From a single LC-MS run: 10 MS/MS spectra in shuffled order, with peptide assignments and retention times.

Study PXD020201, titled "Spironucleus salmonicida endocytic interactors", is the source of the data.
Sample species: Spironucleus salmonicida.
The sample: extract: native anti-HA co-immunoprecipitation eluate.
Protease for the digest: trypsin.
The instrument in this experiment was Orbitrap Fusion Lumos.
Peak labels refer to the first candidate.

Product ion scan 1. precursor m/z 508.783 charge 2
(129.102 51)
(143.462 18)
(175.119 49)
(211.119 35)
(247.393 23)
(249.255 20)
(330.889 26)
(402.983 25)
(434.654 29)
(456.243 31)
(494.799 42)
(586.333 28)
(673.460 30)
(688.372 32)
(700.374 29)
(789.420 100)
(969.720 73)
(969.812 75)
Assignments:
- 175.119: y1 +R
- 688.372: y7
- 789.420: y8 +T
- 586.333: b6
- 700.374: b7 +N
- 211.119: b2-NH3
Interpretation: ARTSGINAAR
Estimated confidence: 0.99
RT: 13.3 min

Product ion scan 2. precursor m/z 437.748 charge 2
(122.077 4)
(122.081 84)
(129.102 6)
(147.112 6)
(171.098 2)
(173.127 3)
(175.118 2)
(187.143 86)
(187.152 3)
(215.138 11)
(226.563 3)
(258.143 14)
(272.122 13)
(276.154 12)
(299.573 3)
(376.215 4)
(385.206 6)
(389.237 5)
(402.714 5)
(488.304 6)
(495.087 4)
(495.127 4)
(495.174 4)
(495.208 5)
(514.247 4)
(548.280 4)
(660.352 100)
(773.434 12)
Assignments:
- 147.112: y1 +K
- 276.154: y2 +E
- 389.237: y3 +I
- 488.304: y4 +V
- 660.352: y6 +GD
- 773.434: y7 +L
- 215.138: b2 +TL
- 129.102: y1-H2O
- 258.143: y2-H2O
- 187.143: a2
- 272.122: int GDV
- 385.206: int LGDV
Interpretation: TLGDVIEK
Estimated confidence: 0.99
RT: 20.8 min

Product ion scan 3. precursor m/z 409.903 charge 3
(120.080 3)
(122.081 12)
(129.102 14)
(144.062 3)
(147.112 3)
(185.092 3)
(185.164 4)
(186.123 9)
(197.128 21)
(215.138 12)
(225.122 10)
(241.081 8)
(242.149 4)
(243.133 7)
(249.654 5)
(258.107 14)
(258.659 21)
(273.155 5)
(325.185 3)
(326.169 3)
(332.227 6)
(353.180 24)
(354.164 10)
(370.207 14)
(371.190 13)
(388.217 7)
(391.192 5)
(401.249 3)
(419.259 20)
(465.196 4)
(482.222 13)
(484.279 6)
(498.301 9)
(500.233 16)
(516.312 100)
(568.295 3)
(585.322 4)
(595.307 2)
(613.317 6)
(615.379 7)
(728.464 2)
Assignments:
- 147.112: y1 +K
- 332.227: y3 +GK
- 419.259: y4 +S
- 516.312: y5 +P
- 258.659: y5++
- 615.379: y6 +V
- 728.464: y7 +L
- 243.133: b2 +EL
- 371.190: b3 +Q
- 500.233: b4 +E
- 613.317: b5 +L
- 129.102: y1-H2O
- 401.249: y4-H2O
- 498.301: y5-H2O
- 249.654: y5-H2O++
- 484.279: y9-H2O++
- 225.122: b2-H2O
- 353.180: b3-H2O
- 354.164: b3-NH3
- 482.222: b4-H2O
- 595.307: b5-H2O
- 215.138: a2
- 585.322: a5
- 185.092: int PS
- 186.123: int GK
- 197.128: int VP
- 242.149: int LQ
- 258.107: int QE
- 273.155: int SGK
- 370.207: int PSGK
Interpretation: ELQELVPSGKK
Estimated confidence: 0.99
RT: 19.8 min

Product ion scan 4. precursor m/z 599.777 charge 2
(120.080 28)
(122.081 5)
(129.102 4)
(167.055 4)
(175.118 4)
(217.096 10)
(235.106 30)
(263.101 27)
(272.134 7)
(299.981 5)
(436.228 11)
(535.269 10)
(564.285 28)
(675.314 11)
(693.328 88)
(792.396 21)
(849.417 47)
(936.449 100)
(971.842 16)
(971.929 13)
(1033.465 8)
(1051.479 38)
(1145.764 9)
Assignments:
- 175.118: y1 +R
- 436.228: y3 +FN
- 564.285: y4 +Q
- 693.328: y5 +E
- 792.396: y6 +V
- 849.417: y7 +G
- 936.449: y8 +S
- 1051.479: y9 +D
- 263.101: b2 +FD
- 272.134: y2-NH3
- 675.314: y5-H2O
- 1033.465: y9-H2O
- 235.106: a2
- 120.080: immonium F
Interpretation: FDSGVEQFNR
Estimated confidence: 0.99
RT: 20.9 min

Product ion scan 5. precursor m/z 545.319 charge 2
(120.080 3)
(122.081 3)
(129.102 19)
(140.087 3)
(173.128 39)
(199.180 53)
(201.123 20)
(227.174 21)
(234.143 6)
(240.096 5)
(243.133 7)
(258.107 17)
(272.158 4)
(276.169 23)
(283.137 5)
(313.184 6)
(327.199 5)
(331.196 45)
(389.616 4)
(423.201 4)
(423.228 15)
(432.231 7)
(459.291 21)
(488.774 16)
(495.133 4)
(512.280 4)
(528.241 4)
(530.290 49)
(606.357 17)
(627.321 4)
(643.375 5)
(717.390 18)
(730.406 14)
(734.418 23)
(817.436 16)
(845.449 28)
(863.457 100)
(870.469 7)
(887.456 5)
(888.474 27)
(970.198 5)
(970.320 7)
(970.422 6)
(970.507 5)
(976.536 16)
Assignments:
- 234.143: y2 +SK
- 331.196: y3 +P
- 459.291: y4 +K
- 606.357: y5 +F
- 734.418: y6 +Q
- 863.457: y7 +E
- 432.231: y7++
- 976.536: y8 +L
- 488.774: y8++
- 227.174: b2 +LL
- 129.102: y1-H2O
- 313.184: y3-H2O
- 717.390: y6-NH3
- 845.449: y7-H2O
- 423.228: y7-H2O++
- 199.180: a2
- 240.096: int EQ-H2O
- 243.133: int LE
- 258.107: int EQ
- 276.169: int FK
- 120.080: immonium F
Interpretation: LLEQFKPSK
Estimated confidence: 0.99
RT: 20.4 min

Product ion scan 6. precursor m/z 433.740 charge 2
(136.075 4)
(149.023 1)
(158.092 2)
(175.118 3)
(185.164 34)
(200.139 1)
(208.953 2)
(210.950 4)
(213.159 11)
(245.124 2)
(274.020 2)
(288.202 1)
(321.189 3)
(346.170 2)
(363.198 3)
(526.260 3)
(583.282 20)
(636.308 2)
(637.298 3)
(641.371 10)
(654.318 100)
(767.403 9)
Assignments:
- 175.118: y1 +R
- 363.198: y3 +TS
- 526.260: y4 +Y
- 583.282: y5 +G
- 654.318: y6 +A
- 767.403: y7 +I
- 213.159: b2 +VI
- 158.092: y1-NH3
- 245.124: y2-NH3
- 346.170: y3-NH3
- 636.308: y6-H2O
- 637.298: y6-NH3
- 185.164: a2
- 136.075: immonium Y
Interpretation: VIAGYTSR
Estimated confidence: 0.99
RT: 16.4 min

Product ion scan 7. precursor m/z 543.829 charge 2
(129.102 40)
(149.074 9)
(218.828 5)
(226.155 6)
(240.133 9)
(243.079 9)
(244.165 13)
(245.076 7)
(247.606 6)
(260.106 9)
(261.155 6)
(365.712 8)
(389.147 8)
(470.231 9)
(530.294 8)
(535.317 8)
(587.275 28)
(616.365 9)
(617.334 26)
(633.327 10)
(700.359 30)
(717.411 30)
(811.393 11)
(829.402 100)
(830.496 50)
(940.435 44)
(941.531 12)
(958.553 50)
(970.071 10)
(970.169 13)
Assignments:
- 244.165: y2 +PK
- 616.365: y6
- 717.411: y7 +T
- 830.496: y8 +I
- 958.553: y9 +Q
- 129.102: y1-H2O
- 226.155: y2-H2O
- 941.531: y9-NH3
- 240.133: b2-NH3
- 535.317: precursor-NH3++
Interpretation: KQITTISAPK
Estimated confidence: 0.99
RT: 16.6 min

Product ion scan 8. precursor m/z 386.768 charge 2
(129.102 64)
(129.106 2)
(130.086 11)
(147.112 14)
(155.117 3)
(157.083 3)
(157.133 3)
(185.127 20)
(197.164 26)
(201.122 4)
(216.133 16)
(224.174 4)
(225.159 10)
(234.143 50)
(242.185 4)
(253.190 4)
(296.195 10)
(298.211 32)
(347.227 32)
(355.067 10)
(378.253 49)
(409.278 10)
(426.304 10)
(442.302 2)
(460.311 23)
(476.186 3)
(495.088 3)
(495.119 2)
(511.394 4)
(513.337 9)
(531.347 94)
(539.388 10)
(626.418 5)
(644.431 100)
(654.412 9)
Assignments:
- 147.112: y1 +K
- 234.143: y2 +S
- 347.227: y3 +L
- 460.311: y4 +L
- 531.347: y5 +A
- 644.431: y6 +L
- 242.185: b2 +KL
- 426.304: b4 +AL
- 539.388: b5 +L
- 626.418: b6 +S
- 129.102: y1-H2O
- 130.086: y1-NH3
- 216.133: y2-H2O
- 442.302: y4-H2O
- 513.337: y5-H2O
- 224.174: b2-H2O
- 225.159: b2-NH3
- 296.195: b3-NH3
- 409.278: b4-NH3
- 511.394: a5
- 378.253: precursor-NH3++
- 157.133: int LA-CO
- 185.127: int LA
- 201.122: int LS
- 298.211: int LAL
Interpretation: KLALLSK
Estimated confidence: 0.99
RT: 20.9 min

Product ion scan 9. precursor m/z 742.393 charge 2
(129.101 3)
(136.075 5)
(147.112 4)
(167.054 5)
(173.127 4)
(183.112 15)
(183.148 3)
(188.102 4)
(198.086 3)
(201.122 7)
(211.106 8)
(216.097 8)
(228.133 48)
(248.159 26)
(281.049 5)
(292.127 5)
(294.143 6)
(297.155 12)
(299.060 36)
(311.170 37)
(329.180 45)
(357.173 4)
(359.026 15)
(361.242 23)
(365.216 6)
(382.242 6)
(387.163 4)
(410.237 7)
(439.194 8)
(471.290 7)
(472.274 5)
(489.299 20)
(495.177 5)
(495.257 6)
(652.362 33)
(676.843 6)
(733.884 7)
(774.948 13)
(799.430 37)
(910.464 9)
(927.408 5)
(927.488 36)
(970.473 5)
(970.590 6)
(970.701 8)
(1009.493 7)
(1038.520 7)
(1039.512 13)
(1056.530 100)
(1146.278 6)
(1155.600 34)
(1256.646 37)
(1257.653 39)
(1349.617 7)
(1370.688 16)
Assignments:
- 147.112: y1 +K
- 248.159: y2 +T
- 361.242: y3 +I
- 489.299: y4 +Q
- 652.362: y5 +Y
- 799.430: y6 +F
- 927.488: y7 +Q
- 1056.530: y8 +E
- 1155.600: y9 +V
- 1256.646: y10 +T
- 1370.688: y11 +N
- 228.133: b2 +IN
- 329.180: b3 +T
- 129.101: y1-H2O
- 471.290: y4-H2O
- 472.274: y4-NH3
- 910.464: y7-NH3
- 1038.520: y8-H2O
- 1039.512: y8-NH3
- 676.843: y11-H2O++
- 211.106: b2-NH3
- 311.170: b3-H2O
- 410.237: b4-H2O
- 173.127: int TV-CO
- 183.112: int TV-H2O
- 188.102: int NT-CO
- 198.086: int NT-H2O
- 201.122: int TV
- 216.097: int NT
- 292.127: int YQ
- 357.173: int VEQ
- 439.194: int QFY
- 136.075: immonium Y
- 1257.653: y10 isotope
Interpretation: INTVEQFYQITK
Estimated confidence: 0.99
RT: 27.7 min

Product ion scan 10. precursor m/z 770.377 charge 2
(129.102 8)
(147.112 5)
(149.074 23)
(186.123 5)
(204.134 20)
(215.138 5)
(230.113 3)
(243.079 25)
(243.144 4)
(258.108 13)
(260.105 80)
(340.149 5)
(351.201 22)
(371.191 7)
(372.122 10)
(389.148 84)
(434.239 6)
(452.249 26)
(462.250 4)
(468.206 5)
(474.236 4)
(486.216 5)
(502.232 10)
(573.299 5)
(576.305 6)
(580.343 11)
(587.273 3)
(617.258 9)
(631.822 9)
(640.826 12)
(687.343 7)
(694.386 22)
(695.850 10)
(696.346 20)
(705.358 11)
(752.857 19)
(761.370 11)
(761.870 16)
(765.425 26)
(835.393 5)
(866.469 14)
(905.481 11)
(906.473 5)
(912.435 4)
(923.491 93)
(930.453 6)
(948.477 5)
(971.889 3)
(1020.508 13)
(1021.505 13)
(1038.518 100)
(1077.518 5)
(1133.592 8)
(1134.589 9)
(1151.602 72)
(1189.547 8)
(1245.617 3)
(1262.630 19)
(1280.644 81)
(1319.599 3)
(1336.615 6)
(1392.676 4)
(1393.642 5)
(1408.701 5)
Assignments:
- 147.112: y1 +K
- 204.134: y2 +G
- 351.201: y3 +F
- 452.249: y4 +T
- 580.343: y5 +K
- 694.386: y6 +N
- 765.425: y7 +A
- 866.469: y8 +T
- 923.491: y9 +G
- 462.250: y9++
- 1038.518: y10 +D
- 1151.602: y11 +L
- 576.305: y11++
- 1280.644: y12 +E
- 640.826: y12++
- 1408.701: y13 +Q
- 260.105: b2 +MQ
- 389.148: b3 +E
- 502.232: b4 +L
- 617.258: b5 +D
- 1189.547: b11
- 1336.615: b12 +F
- 1393.642: b13 +G
- 129.102: y1-H2O
- 186.123: y2-H2O
- 434.239: y4-H2O
- 905.481: y9-H2O
- 906.473: y9-NH3
- 1020.508: y10-H2O
- 1133.592: y11-H2O
- 1262.630: y12-H2O
- 631.822: y12-H2O++
- 695.850: y13-H2O++
- 696.346: y13-NH3++
- 243.079: b2-NH3
- 372.122: b3-NH3
- 1319.599: b12-NH3
- 474.236: a4
- 761.370: precursor-H2O++
- 230.113: int GTA
- 243.144: int NK
- 258.108: int QE
- 371.191: int QEL
- 486.216: int QELD
- 761.870: precursor-H2O++ isotope
- 1021.505: y10-H2O isotope
- 1134.589: y11-H2O isotope
Interpretation: MQELDGTANKTFGK
Estimated confidence: 0.99
RT: 18.9 min